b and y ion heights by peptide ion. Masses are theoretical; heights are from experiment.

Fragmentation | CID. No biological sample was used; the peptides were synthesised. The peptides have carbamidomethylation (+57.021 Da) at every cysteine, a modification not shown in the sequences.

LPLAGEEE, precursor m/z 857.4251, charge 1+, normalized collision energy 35
277.103	40	y(2)
324.228	60	b(3)
395.265	190	b(4)
406.146	10	y(3)
452.287	140	b(5)
463.167	40	y(4)
534.204	400	y(5)
581.329	839	b(6)
647.288	260	y(6)
710.372	999	b(7)
744.341	589	y(7)

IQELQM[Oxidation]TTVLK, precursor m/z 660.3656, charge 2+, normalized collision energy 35
242.150	200	b(2)
260.197	90	y(2)
354.702	20	y(6)^2
359.265	50	y(3)
371.193	180	b(3)
460.313	80	y(4)
484.277	90	b(4)
539.794	10	y(9)^2
561.361	100	y(5)
603.824	180	y(10)^2
612.335	40	b(5)
708.396	160	y(6)
759.371	40	b(6)
836.455	350	y(7)
860.418	30	b(7)
949.539	320	y(8)
961.466	30	b(8)
1060.534	140	b(9)
1078.581	999	y(9)
1173.618	80	b(10)

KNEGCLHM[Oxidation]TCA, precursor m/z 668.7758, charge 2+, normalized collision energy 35
243.145	43	b(2)
250.086	109	y(2)
351.133	261	y(3)
351.666	43	b(6)^2
372.188	87	b(3)
420.195	22	b(7)^2
429.209	43	b(4)
454.675	22	y(7)^2
483.186	174	y(8)^2
493.713	65	b(8)^2
498.169	152	y(4)
544.237	282	b(9)^2
547.707	87	y(9)^2
589.240	282	b(5)
624.252	999	b(10)^2
635.228	456	y(5)
702.324	261	b(6)
748.312	239	y(6)
839.383	630	b(7)
908.342	43	y(7)
965.364	304	y(8)
986.418	217	b(8)
1087.466	87	b(9)
1094.406	261	y(9)
1208.449	239	y(10)

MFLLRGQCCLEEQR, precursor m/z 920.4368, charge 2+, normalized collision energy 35
279.116	90	b(2)
303.178	400	y(2)
392.200	210	b(3)
432.220	270	y(3)
505.284	30	b(4)
561.263	100	y(4)
583.767	20	b(9)^2
640.309	10	b(10)^2
661.385	320	b(5)
668.298	50	y(10)^2
674.347	120	y(5)
704.830	10	b(11)^2
718.407	80	b(6)
724.840	60	y(11)^2
781.382	70	y(12)^2
833.381	10	b(13)^2
834.377	160	y(6)
846.465	200	b(7)
854.917	40	y(13)^2
994.408	220	y(7)
1006.496	110	b(8)
1122.467	100	y(8)
1166.527	80	b(9)
1179.488	999	y(9)
1279.611	200	b(10)
1408.653	569	b(11)
1448.673	10	y(11)
1537.696	669	b(12)
1665.755	170	b(13)

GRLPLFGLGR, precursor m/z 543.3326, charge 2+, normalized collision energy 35
175.119	90	y(1)
214.130	250	b(2)
232.140	30	y(2)
327.214	90	b(3)
345.224	30	y(3)
371.224	50	b(7)^2
380.229	180	y(7)^2
402.246	190	y(4)
424.267	20	b(4)
427.766	30	b(8)^2
436.771	90	y(8)^2
456.277	20	b(9)^2
514.822	110	y(9)^2
537.351	90	b(5)
549.314	240	y(5)
662.398	120	y(6)
684.419	170	b(6)
741.441	190	b(7)
759.451	999	y(7)
854.525	200	b(8)
872.535	539	y(8)
911.546	210	b(9)

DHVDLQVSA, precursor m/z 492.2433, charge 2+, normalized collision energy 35
177.087	210	y(2)
276.155	80	y(3)
354.669	20	b(6)^2
404.214	390	y(4)
447.719	999	b(8)^2
580.273	40	b(5)
708.331	230	b(6)
807.400	639	b(7)
894.432	10	b(8)

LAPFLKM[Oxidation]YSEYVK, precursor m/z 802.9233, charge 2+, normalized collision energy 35
409.245	30	y(3)
429.250	30	b(4)
538.287	20	y(4)
542.334	40	b(5)
588.802	20	y(9)^2
598.805	20	b(10)^2
625.319	30	y(5)
670.429	10	b(6)
680.336	30	b(11)^2
710.863	999	y(11)^2
729.871	20	b(12)^2
746.381	50	y(12)^2
788.383	30	y(6)
935.418	60	y(7)
980.527	20	b(8)
1063.513	70	y(8)
1176.597	40	y(9)
1196.602	30	b(10)
1323.665	10	y(10)
1359.665	20	b(11)
1420.718	20	y(11)
1458.734	30	b(12)

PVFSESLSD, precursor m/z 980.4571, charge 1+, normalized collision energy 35
334.161	32	y(3)
344.197	238	b(3)
421.193	48	y(4)
431.229	254	b(4)
550.235	79	y(5)
560.271	888	b(5)
637.268	174	y(6)
647.304	967	b(6)
760.388	840	b(7)
784.336	491	y(7)
847.420	999	b(8)
883.404	32	y(8)

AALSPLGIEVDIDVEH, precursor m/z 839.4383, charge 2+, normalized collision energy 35
256.166	20	b(3)
285.119	20	y(2)
343.198	120	b(4)
384.188	50	y(3)
440.250	70	b(5)
499.215	110	y(4)
534.764	20	y(9)^2
553.334	90	b(6)
563.275	60	y(10)^2
610.356	130	b(7)
612.299	110	y(5)
619.817	30	y(11)^2
668.343	999	y(12)^2
711.859	420	y(13)^2
723.440	240	b(8)
727.326	190	y(6)
768.401	150	y(14)^2
803.920	110	y(15)^2
826.394	130	y(7)
852.483	30	b(9)
951.551	80	b(10)
955.437	450	y(8)
1066.578	60	b(11)
1068.521	140	y(9)
1125.542	250	y(10)
1179.662	90	b(12)
1238.626	40	y(11)
1294.689	280	b(13)
1335.679	490	y(12)
1393.757	30	b(14)
1422.711	80	y(13)
1522.800	20	b(15)

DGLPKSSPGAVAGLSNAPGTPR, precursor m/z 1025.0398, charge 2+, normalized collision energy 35
527.294	150	y(5)
570.312	20	y(12)^2
598.331	60	y(6)
682.868	10	y(15)^2
685.352	90	b(7)
712.374	20	y(7)
799.406	90	y(8)
882.474	959	y(19)^2
910.463	50	b(10)
912.490	30	y(9)
937.984	10	b(21)^2
939.016	30	y(20)^2
967.526	999	y(21)^2
969.511	170	y(10)
1009.531	50	b(11)
1040.548	190	y(11)
1080.568	40	b(12)
1139.617	90	y(12)
1210.654	20	y(13)
1250.674	30	b(14)
1267.675	50	y(14)
1337.706	10	b(15)
1364.728	539	y(15)
1451.760	200	y(16)
1522.786	60	b(17)
1538.792	170	y(17)
1666.887	10	y(18)
1777.908	10	b(20)

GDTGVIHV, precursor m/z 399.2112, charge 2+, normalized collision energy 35
118.086	110	y(1)
173.056	110	b(2)
255.145	140	y(2)
274.103	200	b(3)
313.187	589	y(6)^2
331.125	110	b(4)
340.672	120	b(7)^2
368.229	999	y(3)
370.701	100	y(7)^2
430.193	390	b(5)
467.298	220	y(4)
524.319	420	y(5)
543.277	90	b(6)
625.367	370	y(6)
680.336	180	b(7)